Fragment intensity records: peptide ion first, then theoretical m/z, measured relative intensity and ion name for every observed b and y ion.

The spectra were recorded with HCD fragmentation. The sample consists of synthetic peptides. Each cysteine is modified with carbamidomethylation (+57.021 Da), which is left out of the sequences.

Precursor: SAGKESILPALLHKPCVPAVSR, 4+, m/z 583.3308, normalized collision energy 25
159.076 3 b2
175.119 1 y1
216.098 1 b3
265.158 16 y5(2+)
337.179 3 b7(2+)
344.193 1 b4
361.219 1 y3
384.210 1 y10(3+)
393.721 7 b8(2+)
421.905 3 y11(3+)
432.257 2 y4
442.248 8 b9(2+)
443.234 5 y8(2+)
459.599 5 y12(3+)
473.235 2 b5
477.766 8 b10(2+)
483.278 1 y13(3+)
507.282 6 y9(2+)
515.629 100 y14(3+)
529.309 29 y5
534.308 7 b11(2+)
553.324 9 y15(3+)
560.267 5 b6
568.315 1 b16(3+)
575.811 28 y10(2+)
590.850 2 b12(2+)
601.338 6 b17(3+)
620.029 1 y17(3+)
628.378 5 y6
632.353 21 y11(2+)
633.689 1 b18(3+)
657.368 2 b19(3+)
659.380 2 b13(2+)
663.043 2 y18(3+)
673.352 50 b7
688.895 14 y12(2+)
690.391 3 b20(3+)
724.414 15 y13(2+)
724.749 5 y20(3+)
772.940 88 y14(2+)
786.436 33 b8
829.482 2 y15(2+)
885.461 9 y8
901.503 6 b17(2+)
954.525 5 b10
1013.556 2 y9
1067.609 3 b11

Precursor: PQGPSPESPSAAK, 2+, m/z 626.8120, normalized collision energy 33
147.113 26 y1
218.150 14 y2
226.119 79 b2
283.140 29 b3
289.187 11 y3
393.703 12 y8(2+)
467.225 10 b5
473.272 33 y5
560.304 13 y6
780.352 13 b8
786.399 46 y8
970.484 31 y10
1027.505 100 y11

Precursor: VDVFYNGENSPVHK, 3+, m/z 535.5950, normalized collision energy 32
147.113 18 y1
215.103 100 b2
240.650 1 y4(2+)
284.172 34 y2
314.171 24 b3
341.188 2 y6(2+)
383.240 3 y3
434.220 8 y8(2+)
461.239 5 b4
480.293 42 y4
491.241 23 y9(2+)
567.325 24 y5
572.773 41 y10(2+)
624.303 2 b5
646.307 44 y11(2+)
681.368 42 y6
695.841 12 y12(2+)
738.346 1 b6
753.355 10 y13(2+)
795.367 1 b7
810.410 14 y7
867.432 61 y8
981.475 71 y9
1144.538 37 y10
1291.607 7 y11

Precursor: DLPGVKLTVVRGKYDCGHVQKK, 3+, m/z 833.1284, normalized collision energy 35
147.113 88 y1
229.118 38 b2
275.208 59 y2
383.193 25 b4
403.266 52 y3
502.335 36 y4
856.446 53 y7
887.973 100 y15(2+)
944.515 83 y16(2+)
998.525 32 b18(2+)
1008.562 97 y17(2+)
1086.607 43 y19(2+)
1135.134 57 y20(2+)

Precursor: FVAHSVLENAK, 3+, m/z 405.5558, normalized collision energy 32
147.113 44 y1
218.150 34 y2
228.124 6 b4(2+)
247.144 13 b2
271.640 6 b5(2+)
287.663 2 y5(2+)
318.181 1 b3
332.193 48 y3
449.243 100 y8(2+)
455.240 9 b4
461.235 40 y4
484.762 32 y9(2+)
534.296 17 y10(2+)
542.272 10 b5
574.320 60 y5
641.341 5 b6
673.388 29 y6
754.425 2 b7
760.420 88 y7
883.467 1 b8
897.479 7 y8
968.516 1 y9

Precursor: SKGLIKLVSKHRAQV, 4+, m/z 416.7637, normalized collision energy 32
118.086 16 y1
216.134 63 b2
246.145 3 y2
273.156 12 b3
305.675 57 y5(2+)
314.213 1 b6(2+)
317.182 3 y3
346.545 3 y9(3+)
369.722 13 y6(2+)
370.755 5 b7(2+)
386.240 51 b4
389.244 7 y10(3+)
413.238 70 y7(2+)
420.289 2 b8(2+)
426.938 8 y11(3+)
449.958 3 b12(3+)
462.772 71 y8(2+)
464.633 4 y12(3+)
473.283 45 y4
473.637 3 b13(3+)
483.640 59 y13(3+)
499.324 26 b5
516.323 9 b14(3+)
519.314 100 y9(2+)
526.339 14 y14(3+)
527.853 2 b10(2+)
583.362 62 y10(2+)
610.342 84 y5
627.419 8 b6
639.904 19 y11(2+)
696.446 2 y12(2+)
724.957 7 y13(2+)
738.437 12 y6
740.503 2 b7
825.469 43 y7
839.571 4 b8
924.537 12 y8
1037.621 5 y9

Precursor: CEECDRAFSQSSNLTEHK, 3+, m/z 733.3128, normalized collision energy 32
147.113 15 y1
284.172 40 y2
290.081 42 b2
461.163 11 b7(2+)
514.262 14 y4
627.346 14 y5
810.392 11 y14(2+)
828.421 32 y7
890.408 57 y15(2+)
915.453 47 y8
954.929 100 y16(2+)
1019.450 19 y17(2+)
1068.387 18 b8

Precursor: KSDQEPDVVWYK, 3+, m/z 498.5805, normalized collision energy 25
147.113 10 y1
216.134 2 b2
230.114 2 b4(2+)
248.631 1 y3(2+)
294.635 5 b5(2+)
298.166 9 y4(2+)
310.176 21 y2
331.161 6 b3
343.161 1 b6(2+)
347.700 5 y5(2+)
400.675 3 b7(2+)
450.209 2 b8(2+)
453.740 100 y7(2+)
459.220 25 b4
496.255 60 y3
588.262 63 b5
592.783 1 b10(2+)
595.324 66 y4
694.392 32 y5
800.342 51 b7
809.419 27 y6
899.411 19 b8
906.472 42 y7
998.479 2 b9

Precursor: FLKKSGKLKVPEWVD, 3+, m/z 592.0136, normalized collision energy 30
134.045 17 y1
233.113 22 y2
261.160 4 b2
389.255 2 b3
395.253 4 b7(2+)
419.193 2 y3
451.795 2 b8(2+)
515.842 3 b9(2+)
517.350 2 b4
565.376 12 b10(2+)
604.382 2 b5
613.903 3 b11(2+)
645.288 4 y5
678.424 21 b12(2+)
771.464 100 b13(2+)
820.998 11 b14(2+)
1129.746 4 b10

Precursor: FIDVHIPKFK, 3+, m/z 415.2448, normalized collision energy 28
147.113 19 y1
260.168 4 y4(2+)
261.160 12 b2
294.181 24 y2
306.661 10 b5(2+)
316.710 1 y5(2+)
376.187 9 b3
385.240 50 y6(2+)
422.276 6 y3
434.774 28 y7(2+)
475.255 4 b4
492.287 92 y8(2+)
519.329 100 y4
548.829 56 y9(2+)
612.314 18 b5
632.413 31 y5
725.398 2 b6
769.472 14 y6
950.546 2 b8
983.567 3 y8

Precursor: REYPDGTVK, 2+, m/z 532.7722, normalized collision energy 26
147.113 79 y1
246.181 37 y2
286.151 3 b2
347.229 3 y3
404.250 73 y4
410.185 9 b7(2+)
449.214 12 b3
616.330 9 y6
661.294 100 b5
718.315 15 b6
819.363 87 b7
918.432 100 b8

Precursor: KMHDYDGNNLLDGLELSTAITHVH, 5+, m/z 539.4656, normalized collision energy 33
156.077 64 y1
199.104 1 b3(2+)
255.145 12 y2
260.143 1 b2
260.145 1 y7(3+)
303.672 2 y5(2+)
338.150 1 b5(2+)
339.190 4 y6(2+)
359.147 1 b9(3+)
389.714 3 y7(2+)
392.204 12 y3
395.663 3 b6(2+)
397.202 4 b3
424.174 4 b7(2+)
433.230 7 y8(2+)
481.195 27 b8(2+)
489.772 5 y9(2+)
493.252 24 y4
538.217 100 b9(2+)
540.298 9 y15(3+)
554.293 6 y10(2+)
578.312 3 y16(3+)
594.759 26 b10(2+)
606.336 14 y5
610.835 2 y11(2+)
639.346 3 y12(2+)
651.301 1 b11(2+)
675.292 1 b5
677.373 15 y6
696.859 7 y13(2+)
708.814 1 b12(2+)
737.325 3 b13(2+)
753.402 3 y14(2+)
778.421 11 y7
790.319 4 b6
858.388 1 b15(2+)
865.453 21 y8
961.383 9 b8
978.537 8 y9
1075.426 5 b9
1107.579 4 y10
1188.510 1 b10

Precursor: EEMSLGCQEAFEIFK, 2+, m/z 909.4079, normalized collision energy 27
147.113 5 y1
259.092 25 b2
294.181 20 y2
390.133 7 b3
407.265 11 y3
477.165 6 b4
536.308 13 y4
586.276 3 y9(2+)
590.249 3 b5
614.787 1 y10(2+)
647.271 1 b6
671.329 9 y11(2+)
683.376 12 y5
714.845 5 y12(2+)
754.413 12 y6
780.365 9 y13(2+)
807.301 1 b7
883.456 14 y7
1011.515 13 y8
1064.402 1 b9
1135.439 1 b10
1171.545 21 y9
1228.567 100 y10
1282.508 1 b11
1341.651 24 y11
1428.683 23 y12
1559.723 5 y13

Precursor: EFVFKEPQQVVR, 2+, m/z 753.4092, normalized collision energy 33
175.119 24 y1
277.118 56 b2
363.716 5 y6(2+)
376.187 21 b3
492.285 6 y8(2+)
565.819 17 y9(2+)
615.354 10 y10(2+)
688.888 7 y11(2+)
726.426 100 y6
780.393 6 b6
855.468 61 y7
983.563 41 y8
1130.632 44 y9
1229.700 7 y10